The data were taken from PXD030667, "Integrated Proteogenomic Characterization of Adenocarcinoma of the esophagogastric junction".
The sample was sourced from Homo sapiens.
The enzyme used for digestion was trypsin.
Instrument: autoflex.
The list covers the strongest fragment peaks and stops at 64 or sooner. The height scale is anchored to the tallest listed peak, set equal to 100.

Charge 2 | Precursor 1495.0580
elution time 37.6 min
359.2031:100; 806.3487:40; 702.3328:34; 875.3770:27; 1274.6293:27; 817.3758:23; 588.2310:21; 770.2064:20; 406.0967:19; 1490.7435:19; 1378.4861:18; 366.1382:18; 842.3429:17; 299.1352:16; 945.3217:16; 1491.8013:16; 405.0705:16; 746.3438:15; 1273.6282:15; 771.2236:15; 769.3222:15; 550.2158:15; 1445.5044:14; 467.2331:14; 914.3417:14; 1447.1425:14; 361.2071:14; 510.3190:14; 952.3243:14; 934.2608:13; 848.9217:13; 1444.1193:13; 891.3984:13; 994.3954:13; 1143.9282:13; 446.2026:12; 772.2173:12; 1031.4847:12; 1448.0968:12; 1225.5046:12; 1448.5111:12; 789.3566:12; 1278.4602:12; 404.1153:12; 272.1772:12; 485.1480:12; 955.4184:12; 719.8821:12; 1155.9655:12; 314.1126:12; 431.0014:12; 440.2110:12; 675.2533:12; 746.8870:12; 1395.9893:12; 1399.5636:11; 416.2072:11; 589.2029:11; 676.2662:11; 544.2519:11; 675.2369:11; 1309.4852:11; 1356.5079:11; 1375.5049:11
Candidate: unidentified